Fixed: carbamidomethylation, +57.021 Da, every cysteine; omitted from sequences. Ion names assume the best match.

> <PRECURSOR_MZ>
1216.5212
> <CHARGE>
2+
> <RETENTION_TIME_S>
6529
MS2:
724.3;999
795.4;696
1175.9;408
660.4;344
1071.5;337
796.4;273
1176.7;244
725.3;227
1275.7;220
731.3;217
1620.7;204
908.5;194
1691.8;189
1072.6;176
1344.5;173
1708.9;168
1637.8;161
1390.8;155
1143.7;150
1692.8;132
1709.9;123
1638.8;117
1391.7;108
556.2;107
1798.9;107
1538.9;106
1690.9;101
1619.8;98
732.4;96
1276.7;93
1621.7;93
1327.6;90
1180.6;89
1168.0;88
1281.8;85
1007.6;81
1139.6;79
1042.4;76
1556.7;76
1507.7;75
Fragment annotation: y4 at 556.2, y6 +PA at 724.3, y7 +A at 795.4, y8 +I at 908.5, y9 +Y at 1071.5, y11 +GF at 1275.7, y12 +D at 1390.8, y15 +NMM[Dioxidation] at 1798.9, b8 at 1042.4, b13 at 1637.8, b14 +A at 1708.9, b6-NH3 at 731.3, b9-H2O at 1139.6, b11-NH3 at 1344.5, b12-NH3 at 1507.7, b13-H2O at 1619.8, b13-NH3 at 1620.7, b14-H2O at 1690.9, b14-NH3 at 1691.8, y6 isotope at 725.3, b6-NH3 isotope at 732.4, y7 isotope at 796.4, y9 isotope at 1072.6, y11 isotope at 1276.7, y12 isotope at 1391.7, b13-NH3 isotope at 1621.7, b13 isotope at 1638.8, b14-NH3 isotope at 1692.8, b14 isotope at 1709.9
ID: QYNLDNMM[Dioxidation]DGFYIAPAFM[Oxidation]DK
P(correct): 0.20
Competing matches: QYNLDNM[Dioxidation]MDGFYIAPAFM[Oxidation]DK (prob. 0.20)
These differ only in where the modification sits.
Observed mass: 2431.028 Da

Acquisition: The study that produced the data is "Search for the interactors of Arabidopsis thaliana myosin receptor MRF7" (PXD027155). The sample comes from Arabidopsis thaliana. Two-week-old whole seedlings; GFP-Trap_A co-immunoprecipitation; short SDS-PAGE clean-up, 1 cm gel lane excised, trypsin digest; LC-MS/MS on LTQ Orbitrap Velos; Proteome Discoverer 1.4 SEQUEST search. Experimental condition: strain: Col-0; material: whole seedlings; genotype: overexpression of GFP-ΔMRF7 (lacking DUF593); treatment: GFP-Trap pull-down; time: 2 weeks; medium: half-strength MS agar; extract: GFP-Trap co-immunoprecipitate, in-gel trypsin digest. Protease: trypsin. Instrument used: LTQ Orbitrap Velos. Fragmentation used: CID. MS2 resolution: low (0.5 m/z tolerance).